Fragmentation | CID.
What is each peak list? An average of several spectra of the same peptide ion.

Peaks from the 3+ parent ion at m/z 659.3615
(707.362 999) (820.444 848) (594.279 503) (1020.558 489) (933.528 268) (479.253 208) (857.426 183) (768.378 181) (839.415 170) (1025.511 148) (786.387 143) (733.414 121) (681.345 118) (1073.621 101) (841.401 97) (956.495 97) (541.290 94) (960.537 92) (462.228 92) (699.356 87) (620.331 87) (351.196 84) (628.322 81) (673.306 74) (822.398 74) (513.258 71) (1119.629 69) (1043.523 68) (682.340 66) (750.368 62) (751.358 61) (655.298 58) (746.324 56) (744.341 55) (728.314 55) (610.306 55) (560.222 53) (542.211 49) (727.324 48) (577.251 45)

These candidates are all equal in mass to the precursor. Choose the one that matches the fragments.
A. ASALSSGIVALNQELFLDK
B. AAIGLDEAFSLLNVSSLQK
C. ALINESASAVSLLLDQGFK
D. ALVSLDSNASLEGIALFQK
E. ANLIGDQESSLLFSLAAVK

C; ALINESASAVSLLLDQGFK.

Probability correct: 99%
Ion assignments:
351.196 → y3 +GFK
479.253 → y4 +Q
594.279 → y5 +D
707.362 → y6 +L
820.444 → y7 +L
933.528 → y8 +L
1020.558 → y9 +S
1119.629 → y10 +V
541.290 → b5
628.322 → b6 +S
699.356 → b7 +A
786.387 → b8 +S
857.426 → b9 +A
956.495 → b10 +V
1043.523 → b11 +S
462.228 → y4-NH3
577.251 → y5-NH3
610.306 → b6-H2O
681.345 → b7-H2O
768.378 → b8-H2O
839.415 → b9-H2O
1025.511 → b11-H2O
682.340 → b7-H2O iso1